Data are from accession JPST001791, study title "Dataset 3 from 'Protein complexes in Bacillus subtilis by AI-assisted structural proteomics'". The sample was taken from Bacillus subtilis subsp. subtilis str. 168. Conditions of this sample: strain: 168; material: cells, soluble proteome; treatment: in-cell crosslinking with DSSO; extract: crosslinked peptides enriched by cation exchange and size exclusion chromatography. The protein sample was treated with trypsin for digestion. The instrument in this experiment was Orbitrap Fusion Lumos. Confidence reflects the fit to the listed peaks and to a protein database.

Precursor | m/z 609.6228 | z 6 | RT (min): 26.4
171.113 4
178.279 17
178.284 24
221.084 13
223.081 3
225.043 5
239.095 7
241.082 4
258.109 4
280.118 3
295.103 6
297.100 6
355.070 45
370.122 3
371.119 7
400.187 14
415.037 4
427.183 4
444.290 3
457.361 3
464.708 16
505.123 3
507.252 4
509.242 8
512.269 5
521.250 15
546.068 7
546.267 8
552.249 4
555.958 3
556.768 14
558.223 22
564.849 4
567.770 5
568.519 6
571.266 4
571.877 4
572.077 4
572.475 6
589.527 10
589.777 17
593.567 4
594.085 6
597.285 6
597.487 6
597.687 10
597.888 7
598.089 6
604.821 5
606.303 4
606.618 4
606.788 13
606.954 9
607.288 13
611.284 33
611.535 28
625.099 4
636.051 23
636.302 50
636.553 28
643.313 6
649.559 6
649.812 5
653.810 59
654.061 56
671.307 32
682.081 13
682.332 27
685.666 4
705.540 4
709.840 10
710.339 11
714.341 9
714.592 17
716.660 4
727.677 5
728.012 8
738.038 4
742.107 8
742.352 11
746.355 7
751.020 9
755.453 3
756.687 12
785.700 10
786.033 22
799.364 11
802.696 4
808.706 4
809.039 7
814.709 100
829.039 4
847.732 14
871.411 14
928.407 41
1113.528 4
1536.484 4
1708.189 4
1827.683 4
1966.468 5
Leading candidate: MPEEAIQEIAVSSSEEQEQHHHQNEVQQRPK (confidence 90%)
Precursor mass error: -1.1 ppm; Share of listed intensity explained: 28%; Organism: Bacillus subtilis; Observed mass: 3651.693 Da; Stretches of unproven order: M1-A5, E15-E25, V26-K31
Assigned peaks: PEEA internal (427.183), b5 (558.223), p-H2O 6+ (606.618), p-NH3 6+ (606.788), p-NH3 6+ 13C (606.954), a6 (643.313), b6 (671.307), y17 3+ (727.677), y17 3+ 13C (728.012), y6 (755.453), y18 3+ (756.687), y19 3+ (785.700), y19 3+ 13C (786.033), b7 (799.364), y20 3+ (814.709), y21 3+ (847.732), y22 3+ (871.411), b8 (928.407)